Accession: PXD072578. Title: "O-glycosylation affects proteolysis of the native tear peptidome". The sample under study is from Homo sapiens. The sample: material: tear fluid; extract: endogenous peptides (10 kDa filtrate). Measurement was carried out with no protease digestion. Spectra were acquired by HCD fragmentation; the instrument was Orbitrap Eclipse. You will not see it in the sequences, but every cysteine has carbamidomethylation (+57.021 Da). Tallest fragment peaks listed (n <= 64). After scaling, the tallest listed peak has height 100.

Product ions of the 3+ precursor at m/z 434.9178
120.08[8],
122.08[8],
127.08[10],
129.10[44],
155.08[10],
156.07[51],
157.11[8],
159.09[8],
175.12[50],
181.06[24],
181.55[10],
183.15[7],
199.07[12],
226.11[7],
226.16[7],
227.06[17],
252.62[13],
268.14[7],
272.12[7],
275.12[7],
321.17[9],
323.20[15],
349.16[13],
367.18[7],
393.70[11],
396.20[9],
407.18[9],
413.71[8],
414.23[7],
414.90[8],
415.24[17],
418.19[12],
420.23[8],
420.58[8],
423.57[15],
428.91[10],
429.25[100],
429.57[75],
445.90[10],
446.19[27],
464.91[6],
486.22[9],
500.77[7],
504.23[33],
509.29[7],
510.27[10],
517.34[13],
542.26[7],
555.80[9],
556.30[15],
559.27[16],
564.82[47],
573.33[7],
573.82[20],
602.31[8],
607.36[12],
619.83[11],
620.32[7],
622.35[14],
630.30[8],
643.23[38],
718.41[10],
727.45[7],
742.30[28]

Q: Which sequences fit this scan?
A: RCELARTLKR
Confidence: confident

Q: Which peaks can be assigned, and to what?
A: {"y1 +R": 175.12, "y4 +TLK": 517.34, "y9^2+": 573.82, "b4": 559.27, "b5 +A": 630.30, "b6^2+ +R": 393.70, "b8^2+ +TL": 500.77, "b9^2+ +K": 564.82, "y1-H2O": 157.11, "y6-NH3": 727.45, "b9-NH3^2+": 556.30, "p-H2O^3+": 428.91, "p-NH3^3+": 429.25}

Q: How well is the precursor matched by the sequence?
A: From the calculated m/z, 434.9190, an error of -2.6 ppm follows.

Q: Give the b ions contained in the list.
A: b4, b5, b6, b8 and b9.

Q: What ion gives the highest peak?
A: At m/z 429.25: p-NH3^3+, corresponding to the whole peptide after loss of ammonia.